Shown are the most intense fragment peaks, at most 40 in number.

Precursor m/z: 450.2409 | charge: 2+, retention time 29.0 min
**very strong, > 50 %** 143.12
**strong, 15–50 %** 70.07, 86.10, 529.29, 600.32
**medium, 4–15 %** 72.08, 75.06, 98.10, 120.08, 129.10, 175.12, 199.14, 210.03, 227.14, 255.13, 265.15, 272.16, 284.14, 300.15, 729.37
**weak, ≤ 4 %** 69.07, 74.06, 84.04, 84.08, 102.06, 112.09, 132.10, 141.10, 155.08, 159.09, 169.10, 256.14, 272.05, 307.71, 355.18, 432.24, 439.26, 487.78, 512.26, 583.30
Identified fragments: {"175.12": "y1 +R", "432.24": "y3 +WA", "529.29": "y4 +P", "265.15": "y4++", "600.32": "y5 +A", "729.37": "y6 +E", "300.15": "b2 +(cam)-IE", "512.26": "y4-NH3", "583.30": "y5-NH3", "143.12": "a1", "272.16": "a2", "141.10": "int(AP-CO)", "169.10": "int(AP)", "256.14": "int(PW-CO)", "284.14": "int(PW)", "355.18": "int(APW)", "70.07": "Imm-P", "84.04": "Imm-E-H2O", "86.10": "Imm-L/I", "102.06": "Imm-E", "112.09": "Imm-R-NH3", "159.09": "Imm-W"}
Likeliest peptide: (cam)-IEAPWAR (probable, 85%)
PTMs: carbamidomethylation on the N-terminus
Molecular formula: C41H62N12O11
Calculated monoisotopic mass: 898.4661 Da
Error: +1.3 ppm
Intensity explained: 76%
Cleavages seen: 5 of 6
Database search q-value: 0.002
Species: Homo sapiens
Neutral mass: 898.467 Da

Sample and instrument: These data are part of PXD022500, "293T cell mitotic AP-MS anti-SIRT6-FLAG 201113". This sample is of Homo sapiens origin. Sample conditions: strain: HEK293T; material: cells; treatment: paclitaxel (mitotic arrest); time: mitosis; medium: DMEM with 10% fetal bovine serum; extract: anti-FLAG immunoprecipitation, in-gel digest. Digestion was done with trypsin. Setup: Q Exactive HF, HCD.